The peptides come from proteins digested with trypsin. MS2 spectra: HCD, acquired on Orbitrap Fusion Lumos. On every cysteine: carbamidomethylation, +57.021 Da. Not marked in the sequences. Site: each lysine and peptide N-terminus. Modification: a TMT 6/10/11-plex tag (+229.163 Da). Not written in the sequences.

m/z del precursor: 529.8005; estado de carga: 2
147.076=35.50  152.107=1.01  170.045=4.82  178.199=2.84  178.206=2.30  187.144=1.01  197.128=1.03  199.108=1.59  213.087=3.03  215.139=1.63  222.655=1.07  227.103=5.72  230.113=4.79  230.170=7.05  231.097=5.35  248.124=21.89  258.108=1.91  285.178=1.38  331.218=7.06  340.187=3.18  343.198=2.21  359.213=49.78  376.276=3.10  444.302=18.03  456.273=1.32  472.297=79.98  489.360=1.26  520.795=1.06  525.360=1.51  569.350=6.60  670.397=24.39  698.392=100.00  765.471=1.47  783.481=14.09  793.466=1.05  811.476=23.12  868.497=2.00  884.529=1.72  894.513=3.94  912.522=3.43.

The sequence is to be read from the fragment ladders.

A neutral mass of 1057.586 Da follows from the precursor at m/z 529.8005 with charge 2+.

b ions: N-terminus first, starting mass one proton (1.007):
b1 359.213: +358.206 = E with the terminal +229.16
b2 472.297: +113.084 = L/I
b3 569.350: +97.053 = P
b4 698.392: +129.042 = E
b5 811.476: +113.084 = L/I
b6 912.522: +101.046 = T
From the last b ion to the whole peptide (MH+ - H2O): 128.06 = Q

Matched peptide: EIPELTQ. Calculated mass: 1057.586 Da. Caveat: nothing in these steps tells L from I.

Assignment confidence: 98%
Marked peaks:
m/z 147.08: y1+
m/z 187.14: int. LT-CO
m/z 197.13: int. LT-H2O
m/z 199.11: int. PE-CO
m/z 215.14: int. LT
m/z 227.10: int. PE
m/z 230.11: y2-H2O+
m/z 230.17: cleaved tag
m/z 231.10: y2-NH3+
m/z 248.12: y2+
m/z 331.22: a1+
m/z 340.19: int. IPE
m/z 343.20: y3-H2O+
m/z 359.21: b1+
m/z 444.30: a2+
m/z 472.30: b2+
m/z 520.80: precursor-H2O++
m/z 569.35: b3+
m/z 670.40: a4+
m/z 698.39: b4+
m/z 783.48: a5+
m/z 793.47: b5-H2O+
m/z 811.48: b5+
m/z 884.53: a6+
m/z 894.51: b6-H2O+
m/z 912.52: b6+